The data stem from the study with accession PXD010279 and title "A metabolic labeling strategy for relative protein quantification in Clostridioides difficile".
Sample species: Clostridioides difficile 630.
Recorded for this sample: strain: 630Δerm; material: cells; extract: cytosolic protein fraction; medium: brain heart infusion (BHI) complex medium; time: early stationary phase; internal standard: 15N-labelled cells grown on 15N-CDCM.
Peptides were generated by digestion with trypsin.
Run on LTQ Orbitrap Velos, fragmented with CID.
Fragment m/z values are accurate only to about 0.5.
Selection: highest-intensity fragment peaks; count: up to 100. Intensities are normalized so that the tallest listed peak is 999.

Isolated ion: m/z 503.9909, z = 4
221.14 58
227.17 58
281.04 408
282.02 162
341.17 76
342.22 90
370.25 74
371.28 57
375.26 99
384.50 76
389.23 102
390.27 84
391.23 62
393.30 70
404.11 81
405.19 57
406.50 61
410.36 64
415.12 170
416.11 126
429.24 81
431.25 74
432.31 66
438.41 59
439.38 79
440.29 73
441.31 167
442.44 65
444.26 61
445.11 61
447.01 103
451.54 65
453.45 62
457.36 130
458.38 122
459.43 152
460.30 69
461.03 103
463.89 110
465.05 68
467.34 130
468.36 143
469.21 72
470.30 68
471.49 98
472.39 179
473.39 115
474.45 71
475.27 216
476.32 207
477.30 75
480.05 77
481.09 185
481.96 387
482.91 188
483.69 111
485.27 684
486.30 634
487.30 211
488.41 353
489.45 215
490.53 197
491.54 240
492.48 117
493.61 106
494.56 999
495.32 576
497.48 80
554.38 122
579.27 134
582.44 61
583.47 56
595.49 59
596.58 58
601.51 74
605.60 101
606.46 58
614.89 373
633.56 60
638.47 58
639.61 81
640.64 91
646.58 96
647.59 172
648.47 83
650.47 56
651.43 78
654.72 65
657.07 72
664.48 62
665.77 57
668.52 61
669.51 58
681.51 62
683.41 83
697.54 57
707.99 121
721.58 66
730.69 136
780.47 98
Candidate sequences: {"EKLVESVAETDEELM[+15.9949]M[+15.9949]K": "99%"}
Mods: oxidation on M15 and oxidation on M16; Calculated monoisotopic mass: 2011.9330 Da; Error: +0.8 ppm; Share of listed intensity explained: 9%; From protein: Elongation factor G (fusA, Q18CF4); Measured neutral mass: 2011.934 Da; Stretches of unproven order: E1-E5, S6-V7, E9-E12, M15-K17
Ions assigned:
m/z 441.31: y3
m/z 554.38: y4
m/z 683.41: y5
m/z 579.27: y9^2
m/z 614.89: y10^2
m/z 707.99: y12^2
m/z 730.69: b13^2
m/z 442.44: y3 isotope